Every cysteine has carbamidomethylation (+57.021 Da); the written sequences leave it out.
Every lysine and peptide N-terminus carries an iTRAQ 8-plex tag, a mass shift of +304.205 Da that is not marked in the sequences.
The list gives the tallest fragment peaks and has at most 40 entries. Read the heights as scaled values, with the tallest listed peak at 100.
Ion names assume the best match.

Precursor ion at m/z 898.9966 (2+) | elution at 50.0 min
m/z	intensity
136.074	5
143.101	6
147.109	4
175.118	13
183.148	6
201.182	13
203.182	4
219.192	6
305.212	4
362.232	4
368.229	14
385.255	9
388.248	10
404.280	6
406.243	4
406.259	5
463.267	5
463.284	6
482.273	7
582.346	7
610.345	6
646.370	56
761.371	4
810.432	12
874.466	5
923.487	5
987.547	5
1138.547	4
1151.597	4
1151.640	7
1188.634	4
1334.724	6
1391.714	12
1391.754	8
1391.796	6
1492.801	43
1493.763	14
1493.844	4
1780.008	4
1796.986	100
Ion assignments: y1 +R (175.118), y3 +PI (385.255), y5 +FN (646.370), y7 +ID (874.466), y8 +L (987.547), y11 +FAE (1334.724), y12 +G (1391.714), b1 +T (406.259), b2 +G (463.284), b3 +F (610.345), b5 +AE (810.432), b8 +LID (1151.640), y3-NH3 (368.229), y4-NH3 (482.273), a3 (582.346), precursor (1796.986), cleaved tag (305.212)
Sequences that fit: {"TGFAELIDFNPIR": "confident"}
Elemental formula: C76[13C]7H129N20[15N]O23 | Calculated monoisotopic mass: 1795.9775 Da | Explained intensity: 61% | Bonds covered: 8 of 12 | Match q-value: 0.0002 | Neutral mass: 1795.979 Da

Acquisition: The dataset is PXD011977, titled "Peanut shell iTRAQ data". Sampled organism(s): Arachis hypogaea. Sample details: run type: fraction series; material: shell; extract: high-pH reversed-phase peptide fraction; itraq channels: mixed treatment conditions. The enzyme used for digestion was trypsin. These spectra were measured on TripleTOF 5600.